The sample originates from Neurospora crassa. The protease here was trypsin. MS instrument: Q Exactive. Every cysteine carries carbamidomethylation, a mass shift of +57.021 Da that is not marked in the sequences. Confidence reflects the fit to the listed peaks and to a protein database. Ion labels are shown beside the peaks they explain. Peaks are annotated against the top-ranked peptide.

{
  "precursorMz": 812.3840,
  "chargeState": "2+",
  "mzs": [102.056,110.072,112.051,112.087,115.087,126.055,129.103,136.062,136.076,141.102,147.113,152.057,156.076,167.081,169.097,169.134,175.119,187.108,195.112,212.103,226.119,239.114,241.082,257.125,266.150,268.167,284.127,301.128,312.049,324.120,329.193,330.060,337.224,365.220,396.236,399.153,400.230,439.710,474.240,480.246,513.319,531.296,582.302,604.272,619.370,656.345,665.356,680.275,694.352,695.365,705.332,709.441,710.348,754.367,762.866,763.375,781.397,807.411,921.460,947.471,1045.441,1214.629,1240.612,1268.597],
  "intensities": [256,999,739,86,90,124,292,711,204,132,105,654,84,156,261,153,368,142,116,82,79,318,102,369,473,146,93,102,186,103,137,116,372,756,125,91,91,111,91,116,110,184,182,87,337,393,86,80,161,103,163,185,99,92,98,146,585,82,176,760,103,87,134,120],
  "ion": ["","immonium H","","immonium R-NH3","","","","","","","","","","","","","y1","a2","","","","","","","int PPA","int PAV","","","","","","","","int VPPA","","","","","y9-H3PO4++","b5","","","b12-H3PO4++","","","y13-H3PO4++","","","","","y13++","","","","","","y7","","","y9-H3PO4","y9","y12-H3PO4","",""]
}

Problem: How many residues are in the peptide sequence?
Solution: It contains 15 residues.

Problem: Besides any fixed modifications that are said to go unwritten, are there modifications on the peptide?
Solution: Yes, phosphorylation on S8.

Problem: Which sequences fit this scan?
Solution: DVPPAVPS[Phospho]PPSHSTR, high, 95%

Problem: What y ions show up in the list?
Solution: y1, y7, y9 and y13.